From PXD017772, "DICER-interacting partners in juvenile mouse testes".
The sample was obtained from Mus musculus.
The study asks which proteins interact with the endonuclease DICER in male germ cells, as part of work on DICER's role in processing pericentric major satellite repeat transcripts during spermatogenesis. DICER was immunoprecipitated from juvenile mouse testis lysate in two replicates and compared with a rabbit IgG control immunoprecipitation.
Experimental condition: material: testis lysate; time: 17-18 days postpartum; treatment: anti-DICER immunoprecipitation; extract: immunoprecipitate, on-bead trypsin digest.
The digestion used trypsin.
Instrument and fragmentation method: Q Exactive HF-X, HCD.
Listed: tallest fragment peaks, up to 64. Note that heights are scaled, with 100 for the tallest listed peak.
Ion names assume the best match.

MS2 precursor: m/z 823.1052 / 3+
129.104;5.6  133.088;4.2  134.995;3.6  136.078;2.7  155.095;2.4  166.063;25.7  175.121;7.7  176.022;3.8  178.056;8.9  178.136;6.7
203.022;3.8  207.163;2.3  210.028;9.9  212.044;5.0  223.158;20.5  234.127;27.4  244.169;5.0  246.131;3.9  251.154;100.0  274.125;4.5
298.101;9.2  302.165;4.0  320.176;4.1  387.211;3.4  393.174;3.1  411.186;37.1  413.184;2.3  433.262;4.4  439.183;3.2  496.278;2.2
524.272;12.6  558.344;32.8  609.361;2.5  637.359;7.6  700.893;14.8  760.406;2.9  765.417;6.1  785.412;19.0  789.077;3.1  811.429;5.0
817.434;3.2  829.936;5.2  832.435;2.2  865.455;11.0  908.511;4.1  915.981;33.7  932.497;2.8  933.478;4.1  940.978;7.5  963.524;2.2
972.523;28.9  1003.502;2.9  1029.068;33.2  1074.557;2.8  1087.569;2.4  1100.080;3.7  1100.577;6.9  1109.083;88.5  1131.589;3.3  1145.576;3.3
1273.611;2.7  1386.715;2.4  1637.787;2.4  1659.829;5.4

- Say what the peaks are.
  y1 +R 175.121, y6 558.344, y8 +SD 760.406, y10 +TA 932.497, y12 +AQ 1131.589, y14²⁺ +LR 700.893, y15²⁺ +E 765.417, y16²⁺ +E 829.936, y17²⁺ +A 865.455, y18²⁺ +T 915.981, y19²⁺ +L 972.523, y20²⁺ +L 1029.068, y21²⁺ +C(cam) 1109.083, y22³⁺ +H 785.412, b2 +LH 251.154, b3 +C(cam) 411.186, b4 +L 524.272, b5 +L 637.359, y19-H2O²⁺ 963.524, y21-H2O²⁺ 1100.080, y21-NH3²⁺ 1100.577, b3-H2O 393.174, a2 223.158, a4 496.278, a5 609.361, precursor-NH3³⁺ 817.434, internal C(cam)L-CO 246.131, internal C(cam)L 274.125, internal HC(cam) 298.101, internal C(cam)LL 387.211

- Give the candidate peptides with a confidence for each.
  LHC(cam)LLTAEELRAQTASDAGVGVR (90%)